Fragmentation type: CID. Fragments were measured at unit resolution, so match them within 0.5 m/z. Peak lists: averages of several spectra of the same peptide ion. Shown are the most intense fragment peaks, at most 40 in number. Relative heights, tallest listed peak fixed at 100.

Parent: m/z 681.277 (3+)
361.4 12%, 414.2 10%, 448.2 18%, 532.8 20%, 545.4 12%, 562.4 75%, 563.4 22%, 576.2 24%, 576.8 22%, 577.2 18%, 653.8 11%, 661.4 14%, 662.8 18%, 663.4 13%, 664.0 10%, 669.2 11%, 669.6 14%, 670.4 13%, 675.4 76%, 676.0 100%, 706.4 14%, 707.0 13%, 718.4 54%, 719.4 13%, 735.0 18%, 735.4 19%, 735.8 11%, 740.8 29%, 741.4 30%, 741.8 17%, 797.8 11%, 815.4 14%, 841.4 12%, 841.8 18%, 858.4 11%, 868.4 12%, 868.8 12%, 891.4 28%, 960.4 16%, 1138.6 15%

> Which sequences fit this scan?
YYSC(cam)GPYSC(cam)WGVNSADR
Reliability: 0.99
Competing matches: n/a

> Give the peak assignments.
414.2 -> b(3) | 448.2 -> y(4) | 532.8 -> y(9)^2+ | 562.4 -> y(5) | 563.4 -> y(5) isotope | 576.2 -> y(10)^2+ | 653.8 -> b(10)-H2O^2+ | 661.4 -> y(6) | 662.8 -> b(10)^2+ | 675.4 -> prec-H2O^3+ | 706.4 -> y(12)^2+ | 718.4 -> y(7) | 719.4 -> y(7) isotope | 735.0 -> y(13)^2+ | 740.8 -> b(12)^2+ | 797.8 -> b(13)^2+ | 841.4 -> b(14)^2+ | 858.4 -> y(15)^2+ | 891.4 -> b(7) | 960.4 -> b(8)-H2O | 1138.6 -> b(9)

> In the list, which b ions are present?
b3, b7, b9, b10, b12, b13 and b14.

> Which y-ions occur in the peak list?
y4, y5, y6, y7, y9, y10, y12, y13 and y15.

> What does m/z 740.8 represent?
m/z 740.8 is b(12)^2+: the first 12 residues (YYSCGPYSCWGV), charge 2+.